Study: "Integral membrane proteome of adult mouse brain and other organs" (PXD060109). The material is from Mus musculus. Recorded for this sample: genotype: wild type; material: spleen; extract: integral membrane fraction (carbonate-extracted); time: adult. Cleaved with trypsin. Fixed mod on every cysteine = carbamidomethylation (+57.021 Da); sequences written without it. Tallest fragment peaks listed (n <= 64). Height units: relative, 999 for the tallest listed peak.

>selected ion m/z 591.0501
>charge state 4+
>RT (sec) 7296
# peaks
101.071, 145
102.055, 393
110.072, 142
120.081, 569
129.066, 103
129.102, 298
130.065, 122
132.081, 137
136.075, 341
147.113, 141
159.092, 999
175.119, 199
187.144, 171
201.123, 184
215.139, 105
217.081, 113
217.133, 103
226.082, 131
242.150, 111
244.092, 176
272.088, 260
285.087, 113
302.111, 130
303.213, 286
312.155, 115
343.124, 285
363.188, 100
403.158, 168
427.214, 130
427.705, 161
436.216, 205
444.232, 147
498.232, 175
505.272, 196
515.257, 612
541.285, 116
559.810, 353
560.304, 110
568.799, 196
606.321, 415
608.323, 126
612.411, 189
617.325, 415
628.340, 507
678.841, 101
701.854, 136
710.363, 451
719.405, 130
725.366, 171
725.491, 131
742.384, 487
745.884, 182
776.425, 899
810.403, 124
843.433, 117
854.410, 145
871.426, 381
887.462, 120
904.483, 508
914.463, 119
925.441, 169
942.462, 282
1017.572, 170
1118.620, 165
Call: QRTELNEAWDTLQGLTSDRK, 99%
Modified residues: none
Chemical formula: C99H161N31O36
Calculated monoisotopic mass: 2360.1721 Da
Precursor error: -0.3 ppm
Backbone bonds with an ion: 15 of 19
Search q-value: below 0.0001
From protein: Spectrin alpha chain, erythrocytic 1 (Spta1, P08032)
Residues: 1261-1280
Peak labels: a1+ = 101.07; imm. E = 102.06; y1-H2O+ = 129.10; y1+ = 147.11; imm. W = 159.09; int. TL-CO = 187.14; int. TL = 215.14; int. DT = 217.08; int. NE-H2O = 226.08; int. LQ = 242.15; int. NE = 244.09; int. WD = 302.11; y2+ = 303.21; int. WDT = 403.16; b7-H2O++ = 427.21; b7-NH3++ = 427.71; b7++ = 436.22; y8-NH3++ = 444.23; b4-NH3+ = 498.23; y4+ = 505.27; b4+ = 515.26; y10++ = 559.81; y5+ = 606.32; y11-H2O++ = 608.32; y11++ = 617.33; b5+ = 628.34; y12-NH3++ = 701.85; y12++ = 710.36; y6+ = 719.41; b6+ = 742.38; y13++ = 745.88; y7+ = 776.43; y14++ = 810.40; a7+ = 843.43; b7+ = 871.43; y8-NH3+ = 887.46; y8+ = 904.48; a8+ = 914.46; b8-NH3+ = 925.44; b8+ = 942.46; y9+ = 1017.57; y10+ = 1118.62